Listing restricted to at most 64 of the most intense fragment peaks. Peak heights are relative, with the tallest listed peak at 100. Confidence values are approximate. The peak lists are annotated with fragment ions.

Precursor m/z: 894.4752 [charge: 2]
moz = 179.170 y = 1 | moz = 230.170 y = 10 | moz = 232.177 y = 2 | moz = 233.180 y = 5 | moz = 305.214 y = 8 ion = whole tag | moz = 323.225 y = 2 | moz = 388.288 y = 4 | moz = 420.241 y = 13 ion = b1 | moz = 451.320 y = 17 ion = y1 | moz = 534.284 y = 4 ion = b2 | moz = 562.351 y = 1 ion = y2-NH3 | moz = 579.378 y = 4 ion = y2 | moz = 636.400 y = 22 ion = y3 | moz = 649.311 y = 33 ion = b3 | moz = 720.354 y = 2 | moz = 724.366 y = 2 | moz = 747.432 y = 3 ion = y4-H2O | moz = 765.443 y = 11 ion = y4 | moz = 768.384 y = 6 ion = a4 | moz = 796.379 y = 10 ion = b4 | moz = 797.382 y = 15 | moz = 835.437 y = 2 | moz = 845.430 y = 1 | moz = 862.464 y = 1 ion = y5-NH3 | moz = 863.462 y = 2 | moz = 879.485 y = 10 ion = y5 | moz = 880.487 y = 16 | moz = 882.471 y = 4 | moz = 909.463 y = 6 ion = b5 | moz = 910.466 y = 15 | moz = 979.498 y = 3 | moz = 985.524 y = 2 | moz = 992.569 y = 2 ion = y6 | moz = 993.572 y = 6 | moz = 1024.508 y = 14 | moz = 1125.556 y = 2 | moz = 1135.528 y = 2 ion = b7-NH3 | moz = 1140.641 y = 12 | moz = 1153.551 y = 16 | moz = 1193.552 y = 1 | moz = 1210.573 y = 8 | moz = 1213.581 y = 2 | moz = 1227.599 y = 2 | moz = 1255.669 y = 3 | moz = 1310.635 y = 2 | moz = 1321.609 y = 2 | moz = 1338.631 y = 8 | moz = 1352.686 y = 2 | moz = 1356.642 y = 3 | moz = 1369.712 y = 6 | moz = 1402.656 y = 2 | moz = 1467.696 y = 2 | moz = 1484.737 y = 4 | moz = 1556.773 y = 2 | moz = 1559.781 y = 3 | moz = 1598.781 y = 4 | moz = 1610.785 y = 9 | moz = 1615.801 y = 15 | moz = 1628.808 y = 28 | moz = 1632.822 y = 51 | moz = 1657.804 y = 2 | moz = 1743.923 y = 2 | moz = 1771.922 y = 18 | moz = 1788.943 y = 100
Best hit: [+304.2071]-DNDFLNEGQK[+304.2071]
Estimated confidence: 90%
Competing matches: [+304.2071]-DNDFINEGQK[+304.2071] (confidence 10%)
Modified residues: a TMTpro tag on the N-terminus and a TMTpro tag on K10
Chemical formula: C65[13C]14H124N16[15N]4O26
Calculated monoisotopic mass: 1786.9347 Da
Precursor mass error: +0.7 ppm
Residues the ladder does not order: none

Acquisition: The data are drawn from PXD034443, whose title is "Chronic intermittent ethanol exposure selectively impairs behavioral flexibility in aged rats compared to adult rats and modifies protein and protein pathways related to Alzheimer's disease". Sample: Rattus norvegicus. Conditions of this sample: material: hippocampus; time: young adult (8 weeks old at start); tmt mix: ethanol gavage and water gavage rats; fraction: 15. Enzyme: trypsin. These spectra were measured on Q Exactive HF.